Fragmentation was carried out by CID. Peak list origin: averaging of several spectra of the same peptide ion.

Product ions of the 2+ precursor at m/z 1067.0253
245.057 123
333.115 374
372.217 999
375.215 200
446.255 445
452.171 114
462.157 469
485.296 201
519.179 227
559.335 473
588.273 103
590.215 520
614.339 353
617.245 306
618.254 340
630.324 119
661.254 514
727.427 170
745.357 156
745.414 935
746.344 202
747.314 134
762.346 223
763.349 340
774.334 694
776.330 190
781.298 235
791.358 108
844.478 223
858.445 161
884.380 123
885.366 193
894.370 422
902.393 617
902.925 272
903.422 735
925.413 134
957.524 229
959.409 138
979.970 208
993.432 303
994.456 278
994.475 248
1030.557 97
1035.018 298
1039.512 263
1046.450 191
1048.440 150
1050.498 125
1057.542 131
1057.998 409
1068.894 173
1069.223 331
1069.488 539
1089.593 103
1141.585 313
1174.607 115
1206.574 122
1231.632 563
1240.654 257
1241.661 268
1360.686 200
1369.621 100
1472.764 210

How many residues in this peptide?
Its length is 20 residues.

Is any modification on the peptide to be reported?
Yes, it is modified: oxidation on M1.

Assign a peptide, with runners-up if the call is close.
M(ox)NAEGAALQGSGWVWLALDK
Confidence: confident
Not ruled out: none

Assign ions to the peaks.
b2-17 (245.057); b3 (333.115); y3 (375.215); y4 (446.255); b4 (462.157); b5 (519.179); y5 (559.335); b6 (590.215); b7 (661.254); y6 (745.414); a8 (746.344); b8 (774.334); y7 (844.478); b9-18 (884.380); b9-17 (885.366); b9 (902.393); b10 (959.409); y8 (1030.557); precursor-64^2+ (1035.018); b11 (1046.450); precursor-18^2+ (1057.998); y10 (1174.607); y11 (1231.632); y13 (1472.764)

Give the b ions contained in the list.
b3, b4, b5, b6, b7, b8, b9, b10 and b11.

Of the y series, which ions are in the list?
y3, y4, y5, y6, y7, y8, y10, y11 and y13.